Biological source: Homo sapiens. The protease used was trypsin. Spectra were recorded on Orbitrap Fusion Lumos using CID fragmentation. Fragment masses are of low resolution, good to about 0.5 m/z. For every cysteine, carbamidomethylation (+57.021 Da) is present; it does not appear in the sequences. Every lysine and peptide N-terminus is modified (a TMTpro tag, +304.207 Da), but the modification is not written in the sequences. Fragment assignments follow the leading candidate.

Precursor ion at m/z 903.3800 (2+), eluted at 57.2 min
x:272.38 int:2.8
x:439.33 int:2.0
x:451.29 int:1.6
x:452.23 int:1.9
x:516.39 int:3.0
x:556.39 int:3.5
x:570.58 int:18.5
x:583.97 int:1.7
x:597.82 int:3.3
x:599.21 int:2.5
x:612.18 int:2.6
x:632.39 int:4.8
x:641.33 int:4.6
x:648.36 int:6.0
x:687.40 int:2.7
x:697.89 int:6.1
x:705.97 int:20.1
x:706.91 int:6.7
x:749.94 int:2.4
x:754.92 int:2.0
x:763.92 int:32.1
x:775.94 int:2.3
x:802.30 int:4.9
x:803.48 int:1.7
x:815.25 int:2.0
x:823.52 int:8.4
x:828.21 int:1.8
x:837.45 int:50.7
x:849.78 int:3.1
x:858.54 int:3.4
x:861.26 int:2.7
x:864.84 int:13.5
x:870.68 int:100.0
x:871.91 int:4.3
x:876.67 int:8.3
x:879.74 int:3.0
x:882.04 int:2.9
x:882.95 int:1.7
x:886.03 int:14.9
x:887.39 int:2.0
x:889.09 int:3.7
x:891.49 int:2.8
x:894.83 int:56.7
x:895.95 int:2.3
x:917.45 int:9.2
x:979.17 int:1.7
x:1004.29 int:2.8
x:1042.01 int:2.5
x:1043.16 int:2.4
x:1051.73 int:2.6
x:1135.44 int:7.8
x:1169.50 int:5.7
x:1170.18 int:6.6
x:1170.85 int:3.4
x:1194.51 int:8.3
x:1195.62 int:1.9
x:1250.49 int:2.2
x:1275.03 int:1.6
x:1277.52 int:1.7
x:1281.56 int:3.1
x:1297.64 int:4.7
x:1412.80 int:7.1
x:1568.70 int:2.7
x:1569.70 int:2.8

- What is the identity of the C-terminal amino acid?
  Asparagine, written N.

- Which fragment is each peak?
  * 894.83 = parent-18^2
* 837.45 = b13^2
* 763.92 = b12^2
* 917.45 = b6
* 1194.51 = b9
* 802.30 = b5
* 556.39 = b3
* 1281.56 = b10
* 1004.29 = y9
* 687.40 = b4
* 612.18 = y5
* 1250.49 = y11
* 815.25 = y7-17
* 1195.62 = b9 M+1
* 803.48 = b5 M+1

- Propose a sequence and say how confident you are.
  GGHMDDGGYSMNFN - 0.99

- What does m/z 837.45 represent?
  The annotation at m/z 837.45 is b13^2, which stands for the first 13 residues (GGHMDDGGYSMNF), charge 2+.

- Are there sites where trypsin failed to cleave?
  No.